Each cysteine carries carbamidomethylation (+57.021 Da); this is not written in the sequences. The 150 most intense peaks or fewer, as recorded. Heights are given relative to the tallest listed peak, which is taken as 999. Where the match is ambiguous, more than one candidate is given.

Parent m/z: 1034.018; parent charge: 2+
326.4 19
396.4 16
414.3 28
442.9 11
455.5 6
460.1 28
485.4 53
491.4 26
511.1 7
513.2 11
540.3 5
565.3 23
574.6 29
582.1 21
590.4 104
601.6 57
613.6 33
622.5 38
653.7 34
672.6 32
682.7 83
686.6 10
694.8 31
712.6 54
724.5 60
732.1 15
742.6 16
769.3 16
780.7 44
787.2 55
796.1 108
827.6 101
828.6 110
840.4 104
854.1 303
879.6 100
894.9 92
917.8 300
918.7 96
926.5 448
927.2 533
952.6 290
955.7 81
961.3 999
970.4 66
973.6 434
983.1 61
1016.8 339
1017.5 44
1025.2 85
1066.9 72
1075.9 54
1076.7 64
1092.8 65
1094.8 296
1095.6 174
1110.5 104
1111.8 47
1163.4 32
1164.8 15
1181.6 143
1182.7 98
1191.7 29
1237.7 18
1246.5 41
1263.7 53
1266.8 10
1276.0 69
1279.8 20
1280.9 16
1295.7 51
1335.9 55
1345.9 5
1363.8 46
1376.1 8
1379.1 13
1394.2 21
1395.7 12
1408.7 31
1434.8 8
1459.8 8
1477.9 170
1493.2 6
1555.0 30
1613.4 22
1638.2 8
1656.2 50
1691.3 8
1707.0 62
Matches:
1. SQPVTCNVAHPATNTKVDK, 99%
Chemical formula: C86H143N27O30S | Share of listed intensity explained: 54% | Backbone bonds with an ion: 10 of 18 | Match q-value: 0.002 | Specificity: one end was not made by the enzyme | Stretches of unproven order: S1-Q2, P3-V4, T5-V8, A12-T13, T15-K16, V17-D18
Fragment matches: 590.4 is y5+, 973.6 is y9+, 1110.5 is y10+, 1181.6 is y11+, 828.6 is y15++, 926.5 is y17++, 1094.8 is b10+, 1191.7 is b11+, 1363.8 is b13+, 682.7 is b13++, 1477.9 is b14+, 1707.0 is b16+, 854.1 is b16++, 961.3 is b18++, 955.7 is y9-H2O+, 1092.8 is y10-H2O+, 1263.7 is y12-NH3+, 917.8 is y17-H2O++, 1076.7 is b10-H2O+, 485.4 is a5+, 1025.2 is prec-H2O++, 1182.7 is y11+ iso1

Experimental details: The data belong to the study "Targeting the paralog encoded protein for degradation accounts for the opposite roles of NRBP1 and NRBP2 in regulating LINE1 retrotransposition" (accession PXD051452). Sample origin: Homo sapiens. The digesting enzyme was trypsin. Expect fragment mass errors of up to 0.5 m/z.